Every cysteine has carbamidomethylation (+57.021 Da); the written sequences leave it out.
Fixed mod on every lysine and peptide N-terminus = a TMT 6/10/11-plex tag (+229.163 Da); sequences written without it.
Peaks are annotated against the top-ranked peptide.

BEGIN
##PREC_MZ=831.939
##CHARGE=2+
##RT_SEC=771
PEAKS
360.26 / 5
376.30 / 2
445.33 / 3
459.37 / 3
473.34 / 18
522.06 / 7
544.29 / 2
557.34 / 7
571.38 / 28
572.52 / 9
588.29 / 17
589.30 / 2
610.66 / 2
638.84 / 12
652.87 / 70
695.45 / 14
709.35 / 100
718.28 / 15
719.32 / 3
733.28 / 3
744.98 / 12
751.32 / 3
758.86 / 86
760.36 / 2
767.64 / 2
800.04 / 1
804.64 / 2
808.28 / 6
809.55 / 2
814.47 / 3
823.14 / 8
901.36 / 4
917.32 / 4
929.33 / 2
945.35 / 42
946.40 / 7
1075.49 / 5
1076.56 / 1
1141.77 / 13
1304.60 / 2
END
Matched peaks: 718.28 (y6) | 1075.49 (y9 +YGH) | 473.34 (b3 +VSG) | 588.29 (b4 +D) | 751.32 (b5 +Y) | 808.28 (b6 +G) | 945.35 (b7 +H) | 1141.77 (b9 +PV) | 571.38 (b9(2+)) | 1304.60 (b10 +Y) | 652.87 (b10(2+)) | 709.35 (b11(2+) +I) | 758.86 (b12(2+) +V) | 733.28 (b5-H2O) | 445.33 (a3) | 917.32 (a7) | 823.14 (precursor-H2O(2+)) | 589.30 (b4 M+1) | 719.32 (y6 M+1) | 946.40 (b7 M+1) | 1076.56 (y9 M+1)
Candidates, best first:
* VSGDYGHPVYIVQ: 0.99
Molecular formula: C74[13C]4H116N17[15N]O22
Calculated mass: 1661.8616 Da
Share of listed intensity explained: 82%
Bonds covered: 9 of 12
Observed mass: 1661.863 Da

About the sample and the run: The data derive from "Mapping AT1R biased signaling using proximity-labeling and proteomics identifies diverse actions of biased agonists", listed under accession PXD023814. Species of origin: Homo sapiens. The sample: material: cells (streptavidin-enriched proximity-labeled proteins); genotype: doxycycline-inducible AT1R-APEX overexpression; extract: biotin-streptavidin enrichment; method: TMT multiplexed labeling, Orbitrap. Protease for the digest: trypsin. Fragmentation | CID. Fragments were measured at unit resolution, so match them within 0.5 m/z.